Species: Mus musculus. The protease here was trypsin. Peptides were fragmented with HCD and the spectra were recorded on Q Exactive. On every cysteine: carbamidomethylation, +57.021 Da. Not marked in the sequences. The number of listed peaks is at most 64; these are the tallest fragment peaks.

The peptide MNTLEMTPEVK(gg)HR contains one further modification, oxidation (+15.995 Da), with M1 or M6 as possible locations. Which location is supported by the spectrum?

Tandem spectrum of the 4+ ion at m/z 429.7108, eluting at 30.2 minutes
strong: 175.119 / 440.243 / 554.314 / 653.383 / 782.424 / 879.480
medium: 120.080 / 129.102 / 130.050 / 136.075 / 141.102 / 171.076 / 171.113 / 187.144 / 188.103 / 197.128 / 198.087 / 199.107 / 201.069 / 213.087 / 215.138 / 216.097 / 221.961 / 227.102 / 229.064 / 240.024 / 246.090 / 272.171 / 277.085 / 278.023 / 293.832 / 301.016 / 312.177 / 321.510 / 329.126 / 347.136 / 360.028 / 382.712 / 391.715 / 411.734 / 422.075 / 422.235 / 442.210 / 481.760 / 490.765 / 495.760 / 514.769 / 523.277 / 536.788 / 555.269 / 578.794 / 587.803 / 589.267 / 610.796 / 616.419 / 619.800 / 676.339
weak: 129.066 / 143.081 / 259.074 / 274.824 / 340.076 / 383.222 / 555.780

Judged by b2 at 246.090, b3 at 347.136 and b5 at 589.267, the fit is to M6 and not to M1. M6 is the site: MNTLEM(ox)TPEVK(gg)HR.

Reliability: high, 99%
Matched peaks: y1 = 175.119, y2 = 312.177, y3 = 554.314, y4 = 653.383, y5 = 782.424, y5(2+) = 391.715, y6 = 879.480, y6(2+) = 440.243, y6(3+) = 293.832, y7(2+) = 490.765, b2 = 246.090, b3 = 347.136, b5 = 589.267, y5-H2O(2+) = 382.712, y7-H2O(2+) = 481.760, y9-H2O(2+) = 619.800, y10-H2O(2+) = 676.339, b2-NH3 = 229.064, b3-H2O = 329.126, b4-H2O = 442.210, TP-CO internal = 171.113, TL-CO internal = 187.144, NT-CO internal = 188.103, TL-H2O internal = 197.128, NT-H2O internal = 198.087, TP internal = 199.107, TL internal = 215.138, NT internal = 216.097, PE internal = 227.102, EM(ox)-H2O internal = 259.074, EM(ox) internal = 277.085